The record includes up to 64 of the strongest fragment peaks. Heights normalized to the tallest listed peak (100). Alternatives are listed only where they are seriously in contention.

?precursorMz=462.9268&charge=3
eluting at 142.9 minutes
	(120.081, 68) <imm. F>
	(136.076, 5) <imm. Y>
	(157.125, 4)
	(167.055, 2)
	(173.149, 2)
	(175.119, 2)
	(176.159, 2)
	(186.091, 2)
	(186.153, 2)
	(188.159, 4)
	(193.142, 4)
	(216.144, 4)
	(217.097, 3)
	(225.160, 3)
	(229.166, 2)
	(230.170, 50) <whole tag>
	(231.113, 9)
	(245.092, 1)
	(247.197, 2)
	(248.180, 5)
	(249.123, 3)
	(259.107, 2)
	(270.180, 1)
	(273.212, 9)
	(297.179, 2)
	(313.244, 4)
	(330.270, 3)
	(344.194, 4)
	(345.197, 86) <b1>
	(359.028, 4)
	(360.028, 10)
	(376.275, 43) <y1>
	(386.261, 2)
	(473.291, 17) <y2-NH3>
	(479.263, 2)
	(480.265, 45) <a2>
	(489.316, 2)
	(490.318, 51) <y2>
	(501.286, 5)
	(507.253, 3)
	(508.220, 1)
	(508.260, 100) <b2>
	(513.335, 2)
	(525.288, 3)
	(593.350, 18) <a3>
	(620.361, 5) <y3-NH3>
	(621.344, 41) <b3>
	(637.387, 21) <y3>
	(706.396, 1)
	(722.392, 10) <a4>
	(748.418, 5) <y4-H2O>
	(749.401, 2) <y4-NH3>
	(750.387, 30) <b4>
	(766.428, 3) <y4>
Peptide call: [TMT6plex]-DYIEFNK[TMT6plex]
Posterior probability: 0.99
Chemical formula: C59[13C]8H101N11[15N]2O18
Share of listed intensity explained: 84%
Cleavages seen: 6 of 6
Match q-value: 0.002
Taxon: Homo sapiens
Neutral mass: 1385.759 Da

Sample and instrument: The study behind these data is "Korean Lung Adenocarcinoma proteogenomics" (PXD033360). The sample was sourced from Homo sapiens. Experimental condition: material: lung tissue; clinical group: never-smoker lung adenocarcinoma without EGFR or ALK alteration; extract: tryptic peptides, high-pH reversed-phase fraction, global proteome; fraction: 15. Proteolysis was carried out with trypsin. The peptide ions were fragmented by HCD; the mass spectrometer was Q Exactive.